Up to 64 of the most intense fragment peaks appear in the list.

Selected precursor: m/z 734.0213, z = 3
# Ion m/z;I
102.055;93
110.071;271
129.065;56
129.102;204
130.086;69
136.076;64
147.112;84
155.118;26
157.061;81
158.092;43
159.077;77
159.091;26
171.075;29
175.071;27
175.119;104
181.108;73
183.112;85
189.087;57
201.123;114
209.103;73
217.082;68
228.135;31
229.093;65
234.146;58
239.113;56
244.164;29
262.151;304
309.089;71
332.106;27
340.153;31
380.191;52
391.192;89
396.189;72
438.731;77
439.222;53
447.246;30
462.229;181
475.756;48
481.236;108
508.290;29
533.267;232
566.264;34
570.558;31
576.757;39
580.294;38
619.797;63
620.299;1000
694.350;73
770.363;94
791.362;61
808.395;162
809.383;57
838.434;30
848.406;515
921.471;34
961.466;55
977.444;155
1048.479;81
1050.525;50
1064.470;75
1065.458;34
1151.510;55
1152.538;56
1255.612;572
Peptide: LEHTVNNLGASSEN[Deamidated]LSAAESR - 0.95
Mods: deamidation on N14 | Formula: C89H146N28O37 | Theoretical neutral mass: 2199.0404 Da | Precursor error: +0.8 ppm | Measured neutral mass: 2199.042 Da | Order not shown by the fragments: L1-H3, V5-N6, G9-A10, N14-L15
Peak labels: 102.055 Imm-E | 110.071 Imm-H | 129.065 int. GA | 157.061 int. SS-18 | 158.092 y1-17 | 159.077 int. AS | 175.071 int. SS | 175.119 y1 | 183.112 int. TV-18 | 189.087 int. SE-28 | 201.123 int. TV | 217.082 int. SE | 228.135 int. NL | 229.093 int. NN | 239.113 int. HT | 262.151 y2 | 332.106 int. SEN[Deamidated] | 380.191 b3 | 391.192 y3 | 396.189 b7-17^2 | 462.229 y4 | 481.236 b4 | 533.267 y5 | 620.299 y6 | 694.350 b6 | 791.362 b7-17 | 808.395 b7 | 848.406 y8 | 921.471 b8 | 961.466 b9-17 | 977.444 y9 | 1064.470 y10 | 1151.510 y11

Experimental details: The enzyme used for digestion was trypsin. MS used: Q Exactive. Charge deconvolution was applied to those fragments whose charge was readable.